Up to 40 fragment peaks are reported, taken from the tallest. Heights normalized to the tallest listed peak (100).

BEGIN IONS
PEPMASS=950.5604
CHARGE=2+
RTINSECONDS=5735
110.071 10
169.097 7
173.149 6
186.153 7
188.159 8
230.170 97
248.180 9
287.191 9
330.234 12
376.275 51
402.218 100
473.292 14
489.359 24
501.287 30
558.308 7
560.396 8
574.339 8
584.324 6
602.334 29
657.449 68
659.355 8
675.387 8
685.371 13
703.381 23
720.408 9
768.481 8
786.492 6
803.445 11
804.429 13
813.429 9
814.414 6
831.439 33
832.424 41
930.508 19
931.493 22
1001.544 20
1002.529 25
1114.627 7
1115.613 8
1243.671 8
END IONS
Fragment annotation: 402.218 [b2], 230.170 [intact tag], 657.449 [y4], 376.275 [y1], 831.439 [b6], 501.287 [b3], 602.334 [b4], 489.359 [y2], 703.381 [b5], 1001.544 [b8], 930.508 [b7], 473.292 [a3], 685.371 [b5-H2O], 803.445 [a6], 813.429 [b6-H2O], 287.191 [b1], 1243.671 [b10], 675.387 [a5], 560.396 [y3], 574.339 [a4], 169.097 [internal PA], 1114.627 [b9], 814.414 [b6-NH3], 786.492 [y5], 584.324 [b4-H2O]
Sequences that fit:
  (+229.16)-GDVTTQVALQ(+0.98)PALK(+229.16) (confidence 95%)
Modified residues: a TMT 6/10/11-plex tag on the N-terminus, deamidation on Q10 and a TMT 6/10/11-plex tag on K14
Chemical formula: C79[13C]8H148N18[15N]2O26
Precursor mass error: -1.1 ppm
Bond coverage: 13 of 13
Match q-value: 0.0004
From protein: Superoxide dismutase [Mn], mitochondrial (Sod2, P09671)
Precursor neutral mass: 1899.106 Da
Residues the ladder does not order: none

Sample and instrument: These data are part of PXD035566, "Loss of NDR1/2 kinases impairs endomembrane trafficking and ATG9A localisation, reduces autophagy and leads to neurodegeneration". Source species: Mus musculus. Sample details: strain: C57BL/6J background; material: hippocampus; time: postnatal day 20; extract: total proteome (phospho-enrichment flow-through), high-pH reversed-phase fraction; tmt mix: 5 control and 5 Ndr1/2 double knockout hippocampi; fraction: high-pH fraction 4. Digestion of the proteins employed trypsin. Acquisition: HCD on Orbitrap Eclipse.